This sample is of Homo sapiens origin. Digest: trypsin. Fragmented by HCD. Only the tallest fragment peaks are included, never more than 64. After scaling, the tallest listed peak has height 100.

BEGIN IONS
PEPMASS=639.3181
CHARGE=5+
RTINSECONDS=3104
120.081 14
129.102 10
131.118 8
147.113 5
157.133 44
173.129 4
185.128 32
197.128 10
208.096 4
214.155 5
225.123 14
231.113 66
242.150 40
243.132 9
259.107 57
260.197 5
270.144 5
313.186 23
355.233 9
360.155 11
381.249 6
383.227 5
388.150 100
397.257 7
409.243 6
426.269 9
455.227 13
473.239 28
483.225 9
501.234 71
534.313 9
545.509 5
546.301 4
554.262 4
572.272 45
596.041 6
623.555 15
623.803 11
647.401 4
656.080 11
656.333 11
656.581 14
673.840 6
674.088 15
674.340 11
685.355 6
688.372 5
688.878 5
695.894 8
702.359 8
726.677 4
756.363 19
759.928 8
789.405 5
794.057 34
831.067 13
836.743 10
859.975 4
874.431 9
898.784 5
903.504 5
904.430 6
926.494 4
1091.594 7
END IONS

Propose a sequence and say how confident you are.
* (pyro)-QFELALQLAEMKDDSDSEKQQQIHHIK | near certain, 99%

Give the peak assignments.
120.081: immonium F
129.102: y1-H2O
147.113: y1
157.133: int(LA-CO)
185.128: int(LA)
214.155: int(LQ-CO)
225.123: int(EL-H2O)
231.113: a2
242.150: int(LQ)
243.132: int(EL)
259.107: b2
260.197: y2
313.186: int(ALQ)
355.233: int(LQL)
360.155: a3
388.150: b3
397.257: y3
426.269: int(LALQ)
473.239: a4
483.225: b4-H2O
501.234: b4
534.313: y4
554.262: b5-H2O
572.272: b5
647.401: y5
685.355: b6
688.372: y11 2+
688.878: y11 2+ 13C
756.363: y19 3+
789.405: y13 2+
794.057: y20 3+
836.743: y21 3+
874.431: y22 3+
904.430: y15 2+
926.494: b8